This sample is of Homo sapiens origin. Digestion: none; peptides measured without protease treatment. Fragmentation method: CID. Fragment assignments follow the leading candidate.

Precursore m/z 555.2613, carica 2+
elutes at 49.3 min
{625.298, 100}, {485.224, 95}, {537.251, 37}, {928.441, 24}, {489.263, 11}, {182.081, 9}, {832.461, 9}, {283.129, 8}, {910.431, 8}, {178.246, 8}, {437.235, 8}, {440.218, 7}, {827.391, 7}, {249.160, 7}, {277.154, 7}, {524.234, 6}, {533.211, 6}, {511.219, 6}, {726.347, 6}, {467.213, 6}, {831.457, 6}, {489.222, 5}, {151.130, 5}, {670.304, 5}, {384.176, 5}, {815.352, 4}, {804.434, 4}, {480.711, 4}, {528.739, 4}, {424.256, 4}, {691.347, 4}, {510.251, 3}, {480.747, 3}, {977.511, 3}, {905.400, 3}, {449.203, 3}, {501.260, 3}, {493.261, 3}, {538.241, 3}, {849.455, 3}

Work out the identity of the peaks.
y1 = 182.081; a2 = 249.160; b2 = 277.154; y2 = 283.129; y3 = 384.176; b3 = 440.218; y4-H2O = 467.213; y4 = 485.224; b5 = 625.298; y6 = 670.304; b6 = 726.347; y7-H2O = 815.352; b7 = 827.391; b8-H2O = 910.431; b8 = 928.441

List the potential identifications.
YLYGQTTTY - 0.99

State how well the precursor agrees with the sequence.
Theoretical m/z 555.2611; mass error +0.3 ppm.